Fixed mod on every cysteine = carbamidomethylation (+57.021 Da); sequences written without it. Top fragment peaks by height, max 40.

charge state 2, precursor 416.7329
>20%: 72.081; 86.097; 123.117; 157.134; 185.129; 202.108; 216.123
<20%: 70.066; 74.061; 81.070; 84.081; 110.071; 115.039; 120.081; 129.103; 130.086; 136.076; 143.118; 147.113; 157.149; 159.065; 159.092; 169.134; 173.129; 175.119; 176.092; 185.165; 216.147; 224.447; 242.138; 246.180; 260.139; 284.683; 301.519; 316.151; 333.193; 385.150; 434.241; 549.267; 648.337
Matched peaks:
147.113: y1
333.193: y2
434.241: y3
549.267: y4
648.337: y5
185.129: b2
129.103: y1-18
130.086: y1-17
157.134: a2
316.151: int. VDT
72.081: V immonium
74.061: T immonium
84.081: K-17 immonium
86.097: L/I immonium
159.092: W immonium
Peptide call: ALVDTWK, probability 99%
Mods: none | Molecular formula: C39H61N9O11 | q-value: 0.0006 | Protein: DUF349 domain-containing protein (OGH68_06205, A0ABY6I2P8) | Location: 150-156

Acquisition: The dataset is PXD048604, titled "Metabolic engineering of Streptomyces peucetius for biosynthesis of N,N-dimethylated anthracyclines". organism=Streptomyces peucetius subsp. caesius. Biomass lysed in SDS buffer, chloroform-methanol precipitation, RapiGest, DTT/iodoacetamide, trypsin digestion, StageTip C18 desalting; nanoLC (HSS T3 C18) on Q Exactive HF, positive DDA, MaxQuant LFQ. Peptides were generated by digestion with trypsin. The spectra come from Q Exactive HF, and fragmentation was by HCD.